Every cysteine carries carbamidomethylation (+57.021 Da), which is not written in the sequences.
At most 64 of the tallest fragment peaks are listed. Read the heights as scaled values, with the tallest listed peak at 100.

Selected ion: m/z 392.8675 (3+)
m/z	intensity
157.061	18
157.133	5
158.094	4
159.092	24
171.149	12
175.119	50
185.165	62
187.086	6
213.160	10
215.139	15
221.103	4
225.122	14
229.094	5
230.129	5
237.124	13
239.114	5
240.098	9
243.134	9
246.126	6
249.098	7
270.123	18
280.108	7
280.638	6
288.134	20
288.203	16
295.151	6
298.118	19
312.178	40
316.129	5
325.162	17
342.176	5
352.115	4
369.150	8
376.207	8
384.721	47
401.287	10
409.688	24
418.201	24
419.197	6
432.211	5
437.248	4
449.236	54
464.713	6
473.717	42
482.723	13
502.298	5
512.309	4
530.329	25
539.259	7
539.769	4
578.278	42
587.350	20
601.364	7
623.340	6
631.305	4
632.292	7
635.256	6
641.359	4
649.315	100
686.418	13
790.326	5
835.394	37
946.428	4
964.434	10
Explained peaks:
- 175.119: y1
- 312.178: y2
- 449.236: y3
- 225.122: y3^2
- 578.278: y4
- 649.315: y5
- 325.162: y5^2
- 835.394: y6
- 418.201: y6^2
- 964.434: y7
- 482.723: y7^2
- 539.259: y8^2
- 213.160: b2
- 158.094: y1-NH3
- 295.151: y2-NH3
- 432.211: y3-NH3
- 280.638: y4-H2O^2
- 631.305: y5-H2O
- 632.292: y5-NH3
- 409.688: y6-NH3^2
- 946.428: y7-H2O
- 473.717: y7-H2O^2
- 185.165: a2
- 215.139: internal IE-CO
- 243.134: internal IE
- 288.134: internal EW-CO
- 298.118: internal EW-H2O
- 316.129: internal EW
- 159.092: imm. W
ID: VIEWAEHHR - 99%
Mods: none
Calculated mass: 1175.5836 Da
Bond coverage: 8 of 8
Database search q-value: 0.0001
From protein: Suppressor of kinetochore protein 1 (SKP1, P52286)
Observed mass: 1175.581 Da
Order not fixed by the main ion series: none

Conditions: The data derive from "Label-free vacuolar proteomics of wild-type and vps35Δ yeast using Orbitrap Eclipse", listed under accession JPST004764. The sample under study is from Saccharomyces cerevisiae. Recorded for this sample: strain: BY4741; material: isolated vacuoles; genotype: vps35 deletion; time: stationary phase. The proteins had been digested by trypsin. Peptides were fragmented with HCD and the spectra were recorded on Orbitrap Eclipse.